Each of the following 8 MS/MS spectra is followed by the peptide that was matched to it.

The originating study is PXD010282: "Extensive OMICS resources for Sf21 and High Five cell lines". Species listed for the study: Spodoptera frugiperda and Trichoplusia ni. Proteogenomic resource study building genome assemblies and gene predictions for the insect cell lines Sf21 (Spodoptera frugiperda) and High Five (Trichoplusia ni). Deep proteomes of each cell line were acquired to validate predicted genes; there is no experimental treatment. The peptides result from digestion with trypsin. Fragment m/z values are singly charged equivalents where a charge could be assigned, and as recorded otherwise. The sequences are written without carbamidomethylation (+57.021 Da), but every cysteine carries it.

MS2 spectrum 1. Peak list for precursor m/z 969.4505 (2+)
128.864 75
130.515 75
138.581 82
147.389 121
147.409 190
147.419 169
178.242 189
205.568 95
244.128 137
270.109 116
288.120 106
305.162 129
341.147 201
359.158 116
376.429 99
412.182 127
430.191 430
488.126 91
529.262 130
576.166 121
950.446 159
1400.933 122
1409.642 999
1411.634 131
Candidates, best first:
* ADTAAVSSADVTDTASADAAK - probable, 90%
Fragment ions: 244.128 (int TAA); 270.109 (b3-H2O); 288.120 (b3); 341.147 (b4-H2O); 359.158 (b4); 412.182 (b5-H2O); 430.191 (b5); 529.262 (b6); 950.446 (y10); 1409.642 (y15)

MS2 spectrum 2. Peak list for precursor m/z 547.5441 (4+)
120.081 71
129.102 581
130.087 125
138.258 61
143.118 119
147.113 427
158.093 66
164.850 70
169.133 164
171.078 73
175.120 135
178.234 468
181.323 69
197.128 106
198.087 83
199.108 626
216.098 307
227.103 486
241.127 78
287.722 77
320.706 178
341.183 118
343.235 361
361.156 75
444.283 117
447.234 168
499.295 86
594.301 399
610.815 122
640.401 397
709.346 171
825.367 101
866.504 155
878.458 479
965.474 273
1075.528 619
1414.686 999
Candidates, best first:
* TPEPVAKDEPKEPEPVTPVK - probable, 90%
Fragment ions: 129.102 (y1-H2O); 130.087 (y1-NH3); 147.113 (y1); 199.108 (b2); 320.706 (y6^2); 343.235 (y3); 444.283 (y4); 640.401 (y6); 866.504 (y8)

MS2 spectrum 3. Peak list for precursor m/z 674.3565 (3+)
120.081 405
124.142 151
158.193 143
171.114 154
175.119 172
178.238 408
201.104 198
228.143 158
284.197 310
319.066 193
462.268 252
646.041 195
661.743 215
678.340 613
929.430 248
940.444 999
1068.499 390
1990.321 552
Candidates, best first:
* VAIVLLDTQGAFDSESTVR - probable, 90%
Fragment ions: 120.081 (Imm-F); 171.114 (b2); 175.119 (y1); 284.197 (b3); 462.268 (y4); 678.340 (y6); 940.444 (y8); 1068.499 (y10)

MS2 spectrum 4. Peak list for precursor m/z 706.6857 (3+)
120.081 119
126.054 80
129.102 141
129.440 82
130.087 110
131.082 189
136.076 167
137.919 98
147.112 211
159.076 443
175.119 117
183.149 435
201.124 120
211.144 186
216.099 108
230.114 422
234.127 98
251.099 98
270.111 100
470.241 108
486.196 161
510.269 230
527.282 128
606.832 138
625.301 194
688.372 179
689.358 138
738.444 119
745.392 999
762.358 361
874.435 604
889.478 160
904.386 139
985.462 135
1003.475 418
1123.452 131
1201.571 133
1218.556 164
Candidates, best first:
* SAASPLPIYSQEEPQMELK - probable, 90%
Fragment ions: 129.102 (y1-H2O); 130.087 (y1-NH3); 131.082 (a2); 136.076 (Imm-Y); 147.112 (y1); 159.076 (b2); 183.149 (int PL-CO); 211.144 (int PL); 216.099 (int SQ); 230.114 (b3); 527.282 (b6); 745.392 (y6); 874.435 (y7); 985.462 (y8-H2O); 1003.475 (y8); 1218.556 (y10)

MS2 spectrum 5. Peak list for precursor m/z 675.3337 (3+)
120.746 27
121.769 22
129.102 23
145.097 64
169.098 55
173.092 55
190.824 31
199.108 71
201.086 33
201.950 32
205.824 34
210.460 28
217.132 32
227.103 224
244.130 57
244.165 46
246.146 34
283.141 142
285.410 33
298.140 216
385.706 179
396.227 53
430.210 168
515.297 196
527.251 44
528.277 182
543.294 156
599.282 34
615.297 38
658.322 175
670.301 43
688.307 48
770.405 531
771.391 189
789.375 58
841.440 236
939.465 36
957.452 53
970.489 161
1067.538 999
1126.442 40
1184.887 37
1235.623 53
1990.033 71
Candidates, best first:
* TAAESEVTPAPEAPSAAEAPK - probable, 90%
Fragment ions: 129.102 (y1-H2O); 145.097 (a2); 169.098 (int PA); 173.092 (b2); 199.108 (int TP); 201.086 (int AE); 227.103 (int PE); 244.130 (b3); 244.165 (y2); 298.140 (int APE); 385.706 (y8^2); 670.301 (b7-H2O); 770.405 (y8); 841.440 (y9); 957.452 (b10); 970.489 (y10); 1067.538 (y11); 1235.623 (y13)

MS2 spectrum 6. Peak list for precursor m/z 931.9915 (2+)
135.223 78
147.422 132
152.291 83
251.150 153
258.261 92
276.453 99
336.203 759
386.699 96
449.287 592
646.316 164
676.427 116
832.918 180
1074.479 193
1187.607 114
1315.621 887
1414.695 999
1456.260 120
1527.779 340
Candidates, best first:
* VVHLVGAIQNADVGEEGR - probable, 90%
Fragment ions: 251.150 (int HL); 336.203 (b3); 449.287 (b4); 646.316 (y6); 832.918 (y16^2); 1074.479 (y10); 1315.621 (y13); 1414.695 (y14); 1527.779 (y15)

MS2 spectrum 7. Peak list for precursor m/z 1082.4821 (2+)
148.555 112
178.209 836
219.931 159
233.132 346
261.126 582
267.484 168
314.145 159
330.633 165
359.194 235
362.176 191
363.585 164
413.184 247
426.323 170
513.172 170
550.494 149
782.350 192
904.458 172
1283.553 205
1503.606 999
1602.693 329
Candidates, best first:
* M(+15.99)LTSIVGYNEEEMNNEFK - probable, 90%
Fragment ions: 233.132 (a2); 261.126 (b2); 362.176 (b3); 782.350 (y6); 1503.606 (y12); 1602.693 (y13)

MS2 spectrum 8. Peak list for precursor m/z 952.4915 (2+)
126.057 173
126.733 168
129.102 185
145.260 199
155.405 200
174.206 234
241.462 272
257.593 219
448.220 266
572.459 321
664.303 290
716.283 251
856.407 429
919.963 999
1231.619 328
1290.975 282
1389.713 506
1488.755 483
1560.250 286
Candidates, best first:
* TAGSVVGTGLNALVTDWDK - probable, 90%
Fragment ions: 129.102 (y1-H2O); 448.220 (y3); 664.303 (y5); 1231.619 (y11); 1389.713 (y13); 1488.755 (y14)